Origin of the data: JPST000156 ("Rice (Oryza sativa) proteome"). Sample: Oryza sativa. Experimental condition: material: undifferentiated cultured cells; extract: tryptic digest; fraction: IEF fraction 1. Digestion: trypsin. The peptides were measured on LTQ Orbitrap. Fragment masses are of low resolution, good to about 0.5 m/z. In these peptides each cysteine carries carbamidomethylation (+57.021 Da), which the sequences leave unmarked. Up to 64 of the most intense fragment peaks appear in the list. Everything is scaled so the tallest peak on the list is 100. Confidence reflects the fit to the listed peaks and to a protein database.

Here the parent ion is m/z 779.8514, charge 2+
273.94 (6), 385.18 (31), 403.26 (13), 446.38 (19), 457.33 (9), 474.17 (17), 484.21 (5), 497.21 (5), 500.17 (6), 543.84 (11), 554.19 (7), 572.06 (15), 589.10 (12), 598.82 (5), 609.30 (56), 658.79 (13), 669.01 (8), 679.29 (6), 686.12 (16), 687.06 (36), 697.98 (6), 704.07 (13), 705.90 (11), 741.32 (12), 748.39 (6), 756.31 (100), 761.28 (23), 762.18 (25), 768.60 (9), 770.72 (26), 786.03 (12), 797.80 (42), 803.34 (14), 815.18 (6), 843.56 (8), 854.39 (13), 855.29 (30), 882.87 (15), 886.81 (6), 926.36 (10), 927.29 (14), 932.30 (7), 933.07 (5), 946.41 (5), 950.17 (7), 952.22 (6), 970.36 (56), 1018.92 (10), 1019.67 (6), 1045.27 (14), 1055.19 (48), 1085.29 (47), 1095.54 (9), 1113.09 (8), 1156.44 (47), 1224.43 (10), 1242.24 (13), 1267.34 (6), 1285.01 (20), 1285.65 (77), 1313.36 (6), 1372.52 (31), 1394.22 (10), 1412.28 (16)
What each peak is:
b2: 273.94
b3-H2O: 385.18
b3: 403.26
y4: 446.38
b4: 474.17
b5: 589.10
y5: 609.30
b6-H2O: 686.12
y12^2+: 687.06
b6: 704.07
y6: 756.31
parent-H2O^2+: 770.72
b7: 803.34
y7: 855.29
b8-H2O: 932.30
b8: 950.17
y8-H2O: 952.22
y8: 970.36
y9: 1085.29
y10: 1156.44
b10-H2O: 1224.43
b10: 1242.24
y11-H2O: 1267.34
y11: 1285.65
b11: 1313.36
y12: 1372.52
b12: 1412.28
Best hit: WSEADDVFYEAVK
ID confidence: 0.99
Modifications: none
Chemical formula: C72H99N15O24
Measured neutral mass: 1557.688 Da
Order not shown by the fragments: none